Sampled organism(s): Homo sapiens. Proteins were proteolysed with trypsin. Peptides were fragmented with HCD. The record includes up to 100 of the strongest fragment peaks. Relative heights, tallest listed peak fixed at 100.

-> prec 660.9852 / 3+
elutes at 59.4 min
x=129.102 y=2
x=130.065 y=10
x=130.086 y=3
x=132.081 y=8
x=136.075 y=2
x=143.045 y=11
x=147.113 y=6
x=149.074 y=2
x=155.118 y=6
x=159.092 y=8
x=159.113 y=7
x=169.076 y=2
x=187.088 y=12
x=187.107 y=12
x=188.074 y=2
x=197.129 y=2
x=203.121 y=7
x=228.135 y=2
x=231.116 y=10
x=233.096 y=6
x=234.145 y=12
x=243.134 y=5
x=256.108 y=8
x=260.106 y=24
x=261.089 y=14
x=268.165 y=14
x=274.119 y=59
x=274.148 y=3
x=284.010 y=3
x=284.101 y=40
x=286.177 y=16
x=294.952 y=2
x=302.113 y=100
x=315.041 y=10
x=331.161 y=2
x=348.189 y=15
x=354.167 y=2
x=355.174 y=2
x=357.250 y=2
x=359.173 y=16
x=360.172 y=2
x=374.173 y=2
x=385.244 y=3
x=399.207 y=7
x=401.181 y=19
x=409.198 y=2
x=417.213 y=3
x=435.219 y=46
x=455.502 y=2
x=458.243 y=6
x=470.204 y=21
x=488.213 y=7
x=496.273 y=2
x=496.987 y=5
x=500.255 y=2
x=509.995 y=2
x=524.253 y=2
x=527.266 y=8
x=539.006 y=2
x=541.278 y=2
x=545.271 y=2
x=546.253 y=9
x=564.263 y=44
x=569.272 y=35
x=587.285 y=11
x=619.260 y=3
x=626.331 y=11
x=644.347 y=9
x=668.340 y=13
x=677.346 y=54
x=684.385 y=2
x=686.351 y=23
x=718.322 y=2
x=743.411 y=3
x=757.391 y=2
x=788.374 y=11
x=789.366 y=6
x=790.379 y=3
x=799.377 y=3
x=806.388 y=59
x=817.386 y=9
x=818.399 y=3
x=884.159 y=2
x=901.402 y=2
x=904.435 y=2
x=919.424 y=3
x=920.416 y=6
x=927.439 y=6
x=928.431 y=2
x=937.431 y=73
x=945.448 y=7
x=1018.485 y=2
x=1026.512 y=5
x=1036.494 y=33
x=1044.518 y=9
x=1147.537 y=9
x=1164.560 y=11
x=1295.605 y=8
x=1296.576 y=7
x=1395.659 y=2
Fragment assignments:
129.10 → y1-H2O
130.09 → y1-NH3
147.11 → y1
159.09 → W immonium
159.11 → internal-VS-CO
187.11 → internal-VS
203.12 → internal-VM-CO
228.14 → internal-QV
231.12 → internal-VM
233.10 → internal-ME-CO
234.15 → y2
243.13 → internal-EL
260.11 → internal-MQ
261.09 → internal-ME
268.17 → internal-VSV-H2O
274.12 → a2
284.10 → b2-H2O
286.18 → internal-VSV
302.11 → b2
331.16 → y3-NH3
348.19 → y3
359.17 → internal-VMQ
374.17 → internal-MEL
385.24 → internal-VSVV
401.18 → b3
417.21 → y4-H2O
435.22 → y4
458.24 → internal-VVMQ
470.20 → b4-H2O
488.21 → b4
546.25 → y5-H2O
564.26 → y5
569.27 → b5-H2O
587.29 → b5
668.34 → b6-H2O
677.35 → y6
686.35 → b6
788.37 → y7-H2O
789.37 → y7-NH3
799.38 → b7-H2O
806.39 → y7
817.39 → b7
919.42 → y8-H2O
927.44 → b8-H2O
928.43 → b8-NH3
937.43 → y8
945.45 → b8
1018.49 → y9-H2O
1026.51 → b9-H2O
1036.49 → y9
1044.52 → b9
1147.54 → y10-NH3
1164.56 → y10
1295.61 → y11
Candidate: DWVSVVMQVMELESNSK [99%]
Modified residues: none | Elemental formula: C85H137N21O29S2 | Precursor error: +0.3 ppm | Explained intensity: 83% | Protein: Angiopoietin-related protein 7 (ANGPTL7, O43827) | Protein's organism: Homo sapiens | Order not shown by the fragments: D1-W2